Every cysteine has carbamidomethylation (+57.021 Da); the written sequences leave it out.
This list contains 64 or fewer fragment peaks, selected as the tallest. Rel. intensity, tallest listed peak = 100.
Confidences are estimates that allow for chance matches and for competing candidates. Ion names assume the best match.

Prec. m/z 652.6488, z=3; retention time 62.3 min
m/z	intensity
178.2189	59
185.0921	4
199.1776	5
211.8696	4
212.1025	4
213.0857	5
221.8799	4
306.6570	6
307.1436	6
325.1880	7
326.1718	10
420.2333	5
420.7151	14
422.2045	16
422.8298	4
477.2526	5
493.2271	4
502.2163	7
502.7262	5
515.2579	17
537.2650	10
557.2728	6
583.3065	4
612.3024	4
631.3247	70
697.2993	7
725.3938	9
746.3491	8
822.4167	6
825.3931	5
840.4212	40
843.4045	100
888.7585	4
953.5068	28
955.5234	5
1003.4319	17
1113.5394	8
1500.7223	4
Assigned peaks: 307.1436 -> y2; 420.2333 -> y3; 631.3247 -> y5; 746.3491 -> y6; 843.4045 -> y7; 422.2045 -> y7++; 1003.4319 -> y8; 502.2163 -> y8++; 515.2579 -> b4; 612.3024 -> b5; 306.6570 -> b5++; 725.3938 -> b6; 840.4212 -> b7; 420.7151 -> b7++; 953.5068 -> b8; 477.2526 -> b8++; 1113.5394 -> b9; 557.2728 -> b9++; 825.3931 -> b14++; 822.4167 -> b7-H2O; 185.0921 -> internal SP; 212.1025 -> internal PN; 213.0857 -> internal PD; 325.1880 -> internal PNL; 326.1718 -> internal PLD; 537.2650 -> internal PDPNL; 697.2993 -> internal PDPNLC
ID: K(+114.04)GQSPLDLCPDPNLCK
Chance of being right: 99%
Elemental formula: C81H134N24O28S2
Monoisotopic mass: 1954.9241 Da
Error: +0.2 ppm
Share of listed intensity explained: 81%
Bonds covered: 10 of 15
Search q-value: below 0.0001
Protein match: E3 ubiquitin-protein ligase MIB1 (MIB1, Q86YT6)
Location: 772-787
Protein's organism: Homo sapiens

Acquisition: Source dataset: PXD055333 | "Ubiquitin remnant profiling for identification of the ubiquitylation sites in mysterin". The sample was prepared from Homo sapiens. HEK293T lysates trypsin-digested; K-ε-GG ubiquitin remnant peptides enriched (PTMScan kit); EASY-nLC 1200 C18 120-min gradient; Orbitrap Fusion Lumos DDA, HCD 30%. The sample: strain: HEK293T; material: cells; genotype: mysterin wild type overexpression; extract: K-ε-GG ubiquitin remnant peptide enrichment. The proteins had been digested by trypsin. Instrument: Orbitrap Fusion Lumos (fragmentation by HCD).